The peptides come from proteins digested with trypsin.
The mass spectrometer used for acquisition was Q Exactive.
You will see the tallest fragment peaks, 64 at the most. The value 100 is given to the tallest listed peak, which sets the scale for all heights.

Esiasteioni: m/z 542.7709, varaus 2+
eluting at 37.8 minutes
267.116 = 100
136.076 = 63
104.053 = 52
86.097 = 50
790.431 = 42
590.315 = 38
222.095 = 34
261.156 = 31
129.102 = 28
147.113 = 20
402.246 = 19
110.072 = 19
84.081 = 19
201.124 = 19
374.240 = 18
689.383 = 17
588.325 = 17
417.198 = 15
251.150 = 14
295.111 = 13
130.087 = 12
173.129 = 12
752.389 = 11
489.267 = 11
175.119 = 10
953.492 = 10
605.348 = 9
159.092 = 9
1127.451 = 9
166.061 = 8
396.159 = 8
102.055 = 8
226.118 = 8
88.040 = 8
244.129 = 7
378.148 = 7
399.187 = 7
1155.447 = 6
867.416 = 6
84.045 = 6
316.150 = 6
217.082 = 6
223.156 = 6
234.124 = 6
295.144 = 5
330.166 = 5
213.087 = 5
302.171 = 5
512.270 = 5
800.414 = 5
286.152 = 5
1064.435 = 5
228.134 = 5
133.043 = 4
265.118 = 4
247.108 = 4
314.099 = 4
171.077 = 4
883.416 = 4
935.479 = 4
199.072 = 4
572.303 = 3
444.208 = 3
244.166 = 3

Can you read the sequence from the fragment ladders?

The precursor sits at m/z 542.7709 with charge 2+, so the neutral mass is 1083.527 Da.

The y series goes from the C-terminus, and its starting value is water plus a proton (19.018):
y1 147.113: +128.095 = K
y2 261.156: +114.043 = N
y3 374.240: +113.084 = L/I
y4 489.267: +115.027 = D
y5 590.315: +101.048 = T
y6 689.383: +99.068 = V
y7 790.431: +101.048 = T
y8 953.492: +163.061 = Y
Delta (MH+ - last y): 131.04 = M

With a proton (1.007) as the starting point, the b ladder from the N-terminus reads:
b2 295.111: +294.104 = tentatively F + M(+15.99), or M + Y, order unknown
b3 396.159: +101.048 = T

For the matched peptide, MYTVTDINK, the calculated mass is 1083.527 Da. Telling L from I takes more than these masses.

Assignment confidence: 0.99
Matched peaks: 147.113 (y1+); 261.156 (y2+); 374.240 (y3+); 489.267 (y4+); 590.315 (y5+); 689.383 (y6+); 790.431 (y7+); 953.492 (y8+); 295.111 (b2+); 396.159 (b3+); 129.102 (y1-H2O+); 130.087 (y1-NH3+); 244.129 (y2-NH3+); 572.303 (y5-H2O+); 935.479 (y8-H2O+); 378.148 (b3-H2O+); 267.116 (a2+); 173.129 (int. TV-CO); 199.072 (int. TD-H2O); 201.124 (int. TV); 217.082 (int. TD); 228.134 (int. IN); 247.108 (int. YT-H2O); 265.118 (int. YT); 302.171 (int. TVT); 316.150 (int. VTD); 330.166 (int. TDI); 417.198 (int. TVTD); 444.208 (int. TDIN); 84.081 (imm K-NH3); 86.097 (imm L/I); 88.040 (imm D); 104.053 (imm M); 136.076 (imm Y)